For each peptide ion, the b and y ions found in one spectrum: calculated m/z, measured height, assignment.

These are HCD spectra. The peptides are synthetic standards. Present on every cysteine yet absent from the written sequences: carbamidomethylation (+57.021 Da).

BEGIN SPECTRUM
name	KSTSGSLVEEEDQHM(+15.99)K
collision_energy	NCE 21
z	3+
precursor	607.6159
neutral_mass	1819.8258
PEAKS
1262.575; 46 = b12
1061.420; 77 = y8
1018.505; 33 = b10
932.378; 77 = y7
889.463; 80 = b9
846.873; 1000 = y15^2
837.867; 134 = b15^2
803.357; 289 = y14^2
803.335; 289 = y6
764.350; 131 = b14^2
760.420; 140 = b8
752.833; 75 = y13^2
709.317; 34 = y12^2
695.820; 16 = b13^2
674.293; 80 = y5
661.352; 157 = b7
631.791; 21 = b12^2
580.748; 38 = y9^2
559.266; 30 = y4
548.267; 22 = b6
531.214; 114 = y8^2
509.756; 20 = b10^2
466.693; 83 = y7^2
445.235; 22 = b9^2
431.207; 52 = y3
402.171; 39 = y6^2
380.714; 44 = b8^2
337.650; 26 = y5^2
294.148; 120 = y2
280.136; 92 = y4^2
216.134; 40 = b2
147.113; 34 = y1
END SPECTRUM

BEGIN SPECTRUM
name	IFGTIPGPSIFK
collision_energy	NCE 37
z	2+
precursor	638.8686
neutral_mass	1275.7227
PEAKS
1163.646; 25 = y11
1016.578; 104 = y10
959.556; 10 = y9
870.472; 4 = b9
858.508; 61 = y8
745.424; 1000 = y7
648.372; 124 = y6
591.350; 172 = y5
532.313; 4 = b5
494.297; 18 = y4
429.758; 2 = y8^2
419.229; 83 = b4
407.265; 48 = y3
373.216; 170 = y7^2
318.181; 101 = b3
294.181; 102 = y2
261.160; 311 = b2
147.113; 33 = y1
END SPECTRUM

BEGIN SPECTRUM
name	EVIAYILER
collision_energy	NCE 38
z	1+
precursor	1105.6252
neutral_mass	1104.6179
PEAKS
976.583; 126 = y8
877.514; 46 = y7
764.430; 89 = y6
693.393; 80 = y5
689.387; 105 = b6
576.303; 403 = b5
530.330; 123 = y4
417.246; 153 = y3
413.239; 1000 = b4
342.202; 906 = b3
304.162; 117 = y2
229.118; 836 = b2
175.119; 876 = y1
END SPECTRUM

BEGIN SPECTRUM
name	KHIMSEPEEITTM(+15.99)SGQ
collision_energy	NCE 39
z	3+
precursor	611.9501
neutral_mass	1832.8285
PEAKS
1081.498; 124 = b9
952.456; 61 = b8
726.360; 210 = b6
597.318; 65 = b5
541.253; 74 = b9^2
539.213; 21 = y5
510.286; 79 = b4
476.731; 23 = b8^2
438.165; 38 = y4
412.210; 69 = b7^2
379.245; 119 = b3
363.684; 30 = b6^2
291.130; 50 = y3
266.161; 123 = b2
204.098; 179 = y2
147.076; 1000 = y1
END SPECTRUM